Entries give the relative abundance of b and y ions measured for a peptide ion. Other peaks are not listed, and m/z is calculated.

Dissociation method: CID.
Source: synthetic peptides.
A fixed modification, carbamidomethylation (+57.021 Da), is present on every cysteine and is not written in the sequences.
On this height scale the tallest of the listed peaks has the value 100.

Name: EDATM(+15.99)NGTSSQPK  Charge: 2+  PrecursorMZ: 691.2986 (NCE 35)
244.1656 70 "y2"
245.0768 6 "b2"
316.1139 6 "b3"
324.1716 1 "y6^2+"
372.2242 13 "y3"
417.1616 6 "b4"
459.2562 29 "y4"
483.2215 9 "y9^2+"
533.7453 40 "y10^2+"
546.2882 74 "y5"
564.1970 23 "b5"
569.2639 45 "y11^2+"
626.7773 14 "y12^2+"
647.3359 36 "y6"
678.2399 9 "b6"
704.3574 52 "y7"
735.2614 2 "b7"
818.4003 100 "y8"
836.3091 4 "b8"
923.3411 3 "b9"
965.4357 37 "y9"
1010.3731 12 "b10"
1066.4834 20 "y10"
1137.5205 4 "y11"
1138.4318 26 "b11"
1235.4845 12 "b12"
1252.5474 1 "y12"

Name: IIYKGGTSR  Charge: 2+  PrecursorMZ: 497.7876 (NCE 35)
175.1190 3 "y1"
227.1754 19 "b2"
239.1244 1 "y5^2+"
262.1510 1 "y2"
288.1812 1 "b5^2+"
303.1719 7 "y6^2+"
363.1987 2 "y3"
367.2158 2 "b7^2+"
384.7036 87 "y7^2+"
390.2387 7 "b3"
410.7318 1 "b8^2+"
420.2201 8 "y4"
441.2456 26 "y8^2+"
477.2416 100 "y5"
518.3337 2 "b4"
575.3552 2 "b5"
605.3365 30 "y6"
632.3766 1 "b6"
733.4243 1 "b7"
768.3999 68 "y7"
820.4564 1 "b8"
881.4839 2 "y8"

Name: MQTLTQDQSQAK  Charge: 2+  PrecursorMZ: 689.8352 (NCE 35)
218.1499 4 "y2"
260.1064 28 "b2"
346.2085 3 "y3"
361.1540 21 "b3"
433.2405 20 "y4"
453.2198 2 "y8^2+"
474.2381 9 "b4"
509.7618 1 "y9^2+"
560.2856 8 "y10^2+"
561.2991 19 "y5"
575.2858 8 "b5"
624.3149 11 "y11^2+"
676.3260 29 "y6"
703.3444 4 "b6"
804.3846 41 "y7"
818.3713 11 "b7"
905.4323 100 "y8"
946.4299 7 "b8"
1018.5164 41 "y9"
1033.4619 3 "b9"
1119.5641 96 "y10"
1161.5205 9 "b10"
1232.5576 9 "b11"
1247.6227 1 "y11"